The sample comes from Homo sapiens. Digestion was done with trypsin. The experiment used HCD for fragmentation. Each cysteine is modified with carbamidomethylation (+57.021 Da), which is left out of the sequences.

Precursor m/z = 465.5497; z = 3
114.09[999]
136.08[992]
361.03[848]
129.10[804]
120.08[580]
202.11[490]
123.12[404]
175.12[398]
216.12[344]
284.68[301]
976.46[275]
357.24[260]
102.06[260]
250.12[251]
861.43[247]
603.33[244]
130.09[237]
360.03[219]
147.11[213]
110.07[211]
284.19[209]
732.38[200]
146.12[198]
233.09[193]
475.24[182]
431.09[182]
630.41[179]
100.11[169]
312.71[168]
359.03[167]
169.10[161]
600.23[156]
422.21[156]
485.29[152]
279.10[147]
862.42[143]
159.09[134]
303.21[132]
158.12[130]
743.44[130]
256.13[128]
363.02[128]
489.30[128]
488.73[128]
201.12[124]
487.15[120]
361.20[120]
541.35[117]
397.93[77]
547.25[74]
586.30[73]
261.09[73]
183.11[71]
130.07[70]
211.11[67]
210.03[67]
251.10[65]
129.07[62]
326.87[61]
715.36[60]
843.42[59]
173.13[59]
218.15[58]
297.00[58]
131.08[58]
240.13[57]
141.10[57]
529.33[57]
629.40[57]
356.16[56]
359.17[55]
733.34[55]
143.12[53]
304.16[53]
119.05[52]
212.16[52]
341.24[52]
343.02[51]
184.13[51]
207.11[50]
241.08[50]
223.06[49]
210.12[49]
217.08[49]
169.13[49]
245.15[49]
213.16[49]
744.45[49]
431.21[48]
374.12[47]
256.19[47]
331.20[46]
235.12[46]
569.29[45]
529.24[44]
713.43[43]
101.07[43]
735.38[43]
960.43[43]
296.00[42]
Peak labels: 147.11 = y1 +K | 303.21 = y2 +R | 489.30 = y3 +W | 245.15 = y3++ | 603.33 = y4 +N | 732.38 = y5 +E | 861.43 = y6 +E | 431.21 = y6++ | 976.46 = y7 +D | 488.73 = y7++ | 256.13 = b2 +[+42.0106]-VN | 129.10 = y1-H2O | 130.09 = y1-NH3 | 586.30 = y4-NH3 | 715.36 = y5-NH3 | 843.42 = y6-H2O | 422.21 = y6-H2O++ | 114.09 = a1 | 374.12 = int DEE | 102.06 = immonium E | 136.08 = immonium Y | 159.09 = immonium W
Possible peptides: {"[+42.0106]-VNYDEENWRK": 0.99}
PTMs: acetylation on the N-terminus
Formula: C61H87N17O21
Monoisotopic mass: 1393.6262 Da
Mass error: +0.7 ppm
Cleavages seen: 8 of 9
Protein: Aminopeptidase N (ANPEP, P15144)
Residues: 632-641
Neutral mass: 1393.627 Da
Order not shown by the fragments: V1-N2